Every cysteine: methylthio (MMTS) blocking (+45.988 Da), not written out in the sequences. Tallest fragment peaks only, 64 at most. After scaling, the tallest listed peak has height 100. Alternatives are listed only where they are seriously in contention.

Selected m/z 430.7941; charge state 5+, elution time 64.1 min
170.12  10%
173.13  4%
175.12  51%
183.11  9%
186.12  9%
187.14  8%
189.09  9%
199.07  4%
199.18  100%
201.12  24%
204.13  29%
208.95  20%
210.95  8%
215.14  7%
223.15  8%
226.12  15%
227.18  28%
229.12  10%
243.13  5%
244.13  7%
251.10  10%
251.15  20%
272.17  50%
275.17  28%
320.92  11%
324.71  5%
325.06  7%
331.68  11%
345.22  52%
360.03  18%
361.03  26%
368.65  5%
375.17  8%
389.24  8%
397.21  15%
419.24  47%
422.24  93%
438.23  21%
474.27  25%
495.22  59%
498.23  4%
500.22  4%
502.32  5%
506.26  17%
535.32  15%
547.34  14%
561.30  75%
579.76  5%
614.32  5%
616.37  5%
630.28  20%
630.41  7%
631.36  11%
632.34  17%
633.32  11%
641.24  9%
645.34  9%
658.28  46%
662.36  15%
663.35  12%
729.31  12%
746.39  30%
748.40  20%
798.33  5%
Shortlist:
* NEDQRPHDYSDMDKFPR - 98%
Chemical formula: C90H132N28O32S; Calculated monoisotopic mass: 2148.9283 Da; Mass error: +2.7 ppm; Taxon: Saccharomyces cerevisiae; Measured neutral mass: 2148.934 Da; Stretches of unproven order: N1-D8, S10-D11
Assignments:
y1: 175.12
y2: 272.17
y5²⁺: 331.68
y6²⁺: 397.21
y3: 419.24
y8²⁺: 498.23
y4: 547.34
y9²⁺: 579.76
y5-NH3: 645.34
y5: 662.36

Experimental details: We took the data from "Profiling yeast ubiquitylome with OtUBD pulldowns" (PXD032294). Sample origin: Saccharomyces cerevisiae. Proteins were proteolysed with trypsin. Instrument | Q Exactive.